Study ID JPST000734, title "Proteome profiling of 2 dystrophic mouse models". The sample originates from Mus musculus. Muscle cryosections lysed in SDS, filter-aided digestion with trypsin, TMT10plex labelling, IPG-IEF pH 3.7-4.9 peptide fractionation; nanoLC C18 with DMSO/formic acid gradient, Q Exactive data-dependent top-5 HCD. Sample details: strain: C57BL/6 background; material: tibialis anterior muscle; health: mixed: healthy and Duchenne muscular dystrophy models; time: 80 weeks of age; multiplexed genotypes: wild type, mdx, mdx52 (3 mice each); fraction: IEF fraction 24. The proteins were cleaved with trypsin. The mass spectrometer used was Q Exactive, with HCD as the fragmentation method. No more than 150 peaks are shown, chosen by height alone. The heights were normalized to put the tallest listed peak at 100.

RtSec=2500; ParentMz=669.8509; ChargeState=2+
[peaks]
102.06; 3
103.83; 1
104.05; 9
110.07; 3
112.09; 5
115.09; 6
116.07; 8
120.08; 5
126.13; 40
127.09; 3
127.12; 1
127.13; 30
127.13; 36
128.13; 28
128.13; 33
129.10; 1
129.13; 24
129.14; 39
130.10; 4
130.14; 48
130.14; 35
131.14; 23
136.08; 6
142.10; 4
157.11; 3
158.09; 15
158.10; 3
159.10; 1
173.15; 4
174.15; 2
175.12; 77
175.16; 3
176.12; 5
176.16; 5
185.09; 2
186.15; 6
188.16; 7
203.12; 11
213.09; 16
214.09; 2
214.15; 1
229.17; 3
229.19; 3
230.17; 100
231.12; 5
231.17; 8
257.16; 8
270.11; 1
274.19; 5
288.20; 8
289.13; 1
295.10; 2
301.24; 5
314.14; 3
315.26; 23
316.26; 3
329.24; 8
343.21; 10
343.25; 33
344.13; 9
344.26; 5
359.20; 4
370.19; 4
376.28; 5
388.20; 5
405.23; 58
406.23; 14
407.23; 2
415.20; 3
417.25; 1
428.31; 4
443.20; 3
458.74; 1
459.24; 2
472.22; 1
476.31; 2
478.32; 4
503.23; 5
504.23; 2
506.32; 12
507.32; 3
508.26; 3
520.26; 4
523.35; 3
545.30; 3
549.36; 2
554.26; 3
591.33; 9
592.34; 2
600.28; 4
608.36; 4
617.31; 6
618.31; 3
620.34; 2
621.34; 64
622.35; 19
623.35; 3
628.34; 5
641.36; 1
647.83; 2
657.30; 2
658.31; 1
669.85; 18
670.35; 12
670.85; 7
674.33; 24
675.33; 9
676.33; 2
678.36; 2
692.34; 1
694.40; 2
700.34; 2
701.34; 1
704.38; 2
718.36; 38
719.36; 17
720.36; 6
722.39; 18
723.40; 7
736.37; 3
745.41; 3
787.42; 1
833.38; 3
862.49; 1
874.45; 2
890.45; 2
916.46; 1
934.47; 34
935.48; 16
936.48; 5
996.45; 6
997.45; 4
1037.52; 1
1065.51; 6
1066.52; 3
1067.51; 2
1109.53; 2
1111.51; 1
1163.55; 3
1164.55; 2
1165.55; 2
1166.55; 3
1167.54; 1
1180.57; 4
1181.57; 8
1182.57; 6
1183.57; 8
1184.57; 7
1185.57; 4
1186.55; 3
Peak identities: y1 +R 175.12; y2 +V 274.19; y3 +M 405.23; y4 +D 520.26; y5 +P 617.31; y6 +T 718.36; y7 +D 833.38; y8 +Y 996.45; b1 +[TMT6plex]-L 343.25; b2 +Y 506.32; b3 +D 621.34; b4 +T 722.39; b6 +PD 934.47; b7 +M 1065.51; y1-18 157.11; y1-17 158.09; y2-17 257.16; y3-17 388.20; y4-17 503.23; y5-17 600.28; y6-18 700.34; y6-17 701.34; b4-18 704.38; b6-18 916.46; a1 315.26; a2 478.32; a4 694.40; a7 1037.52; p(2+) 669.85; internal PD-28 185.09; internal MV-28 203.12; internal PD 213.09; internal MV 231.12; internal DTP 314.14; internal PDM 344.13; internal PDMV 443.20; imm(M) 104.05; imm(R-17) 112.09; imm(Y) 136.08; intact tag 230.17; tag reporter 126.13; tag reporter 127.12; tag reporter 127.13; tag reporter 127.13; tag reporter 128.13; tag reporter 128.13; tag reporter 129.13; tag reporter 129.14; tag reporter 130.14; tag reporter 130.14; tag reporter 131.14; y1-17+i 159.10; y1+i 176.12; internal PD+i 214.09; intact tag+i 231.17; a1+i 316.26; b1+i 344.26; y3+i 406.23; y4-17+i 504.23; b2+i 507.32; y5+i 618.31; b3+i 622.35; b3+2i 623.35; p(2+)+i 670.35; y6+i 719.36; y6+2i 720.36; b4+i 723.40; b6+i 935.48; b6+2i 936.48; y8+i 997.45; b7+i 1066.52
Leading candidate: [TMT6plex]-LYDTPDMVR
P(correct): 0.99
Alternatives: none
Modifications: a TMT 6/10/11-plex tag on the N-terminus
Elemental formula: C56[13C]4H96N13[15N]O18S
Monoisotopic mass: 1337.6852 Da
Explained intensity: 79%
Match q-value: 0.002
Neutral mass: 1337.687 Da
Cleavage: one end was not made by the enzyme